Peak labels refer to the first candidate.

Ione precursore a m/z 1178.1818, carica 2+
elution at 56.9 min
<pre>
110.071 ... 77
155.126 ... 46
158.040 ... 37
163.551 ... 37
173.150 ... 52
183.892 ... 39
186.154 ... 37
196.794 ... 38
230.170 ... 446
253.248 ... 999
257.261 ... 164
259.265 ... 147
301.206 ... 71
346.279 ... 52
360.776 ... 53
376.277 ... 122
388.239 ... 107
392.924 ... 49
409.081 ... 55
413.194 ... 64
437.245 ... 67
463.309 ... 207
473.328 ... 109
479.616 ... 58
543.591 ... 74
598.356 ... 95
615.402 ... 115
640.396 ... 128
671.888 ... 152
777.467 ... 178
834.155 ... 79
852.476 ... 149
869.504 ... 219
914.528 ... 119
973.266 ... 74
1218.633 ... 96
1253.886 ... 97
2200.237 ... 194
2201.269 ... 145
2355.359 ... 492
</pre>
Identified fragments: y1 at 376.28 | y2 at 463.31 | y5 at 777.47 | y6 at 914.53 | b1 at 301.21 | b2 at 388.24 | b6 at 869.50 | b9^2 at 598.36 | b10^2 at 671.89 | b4-NH3 at 640.40 | b6-NH3 at 852.48 | a3 at 473.33 | parent at 2355.36 | immonium H at 110.07 | cleaved tag at 230.17
Putative peptide: [TMT6plex]-ASIRPDIVNFVHSNISK[TMT6plex]
Match confidence: 99%
Alternative assignments: n/a
Mods: a TMT 6/10/11-plex tag on the N-terminus and a TMT 6/10/11-plex tag on K17
Elemental formula: C100[13C]8H177N27[15N]2O29
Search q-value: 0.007
Protein match: 60S ribosomal protein L4 (KIW84_061902, A0A9D4W4E5)
Species: Pisum sativum
Neutral mass: 2354.349 Da
Order not fixed by the main ion series: I3-D6, I7-N9, S13-I15

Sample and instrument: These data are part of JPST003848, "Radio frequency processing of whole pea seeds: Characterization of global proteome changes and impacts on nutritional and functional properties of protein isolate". Sample organism: Lathyrus oleraceus subsp. oleraceus. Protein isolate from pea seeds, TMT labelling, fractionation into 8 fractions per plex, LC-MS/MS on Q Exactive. Recorded for this sample: material: seed protein isolate. The protease used was trypsin. Run on Q Exactive.